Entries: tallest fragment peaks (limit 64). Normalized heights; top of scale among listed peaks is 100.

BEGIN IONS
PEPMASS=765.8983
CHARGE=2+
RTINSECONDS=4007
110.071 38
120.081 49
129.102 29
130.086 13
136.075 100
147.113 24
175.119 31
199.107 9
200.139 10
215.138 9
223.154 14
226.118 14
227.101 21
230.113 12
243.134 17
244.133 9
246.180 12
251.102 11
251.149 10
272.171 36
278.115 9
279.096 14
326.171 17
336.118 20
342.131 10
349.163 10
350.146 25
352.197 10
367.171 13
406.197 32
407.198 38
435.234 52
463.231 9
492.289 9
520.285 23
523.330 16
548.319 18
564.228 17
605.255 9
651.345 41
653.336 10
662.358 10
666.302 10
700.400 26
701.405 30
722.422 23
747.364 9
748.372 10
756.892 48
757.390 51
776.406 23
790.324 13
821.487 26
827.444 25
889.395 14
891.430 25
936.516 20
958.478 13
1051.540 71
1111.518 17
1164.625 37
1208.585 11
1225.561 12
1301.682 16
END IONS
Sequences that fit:
- QTHIDDVSLSFLR, confident, 99%
Modified residues: none
Precursor error: -1.1 ppm
Bond coverage: 7 of 12
Protein's organism: Segatella baroniae
Observed mass: 1529.782 Da
Matched peaks:
y1 175.119
y6 722.422
y7 821.487
y8 936.516
y9 1051.540
y10 1164.625
y11 1301.682
y11(2+) 651.345
b2 230.113
b3 367.171
b3-H2O 349.163
b3-NH3 350.146
b4-NH3 463.231
precursor-H2O(2+) 756.892
precursor-NH3(2+) 757.390
internal THI 352.197
imm. H 110.071
imm. F 120.081

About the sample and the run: The biological material was derived from Segatella baroniae B14. Sample details: strain: B14; material: cells; medium: M2-B. The peptides result from digestion with trypsin. MS instrument: Q Exactive HF | fragmentation: HCD.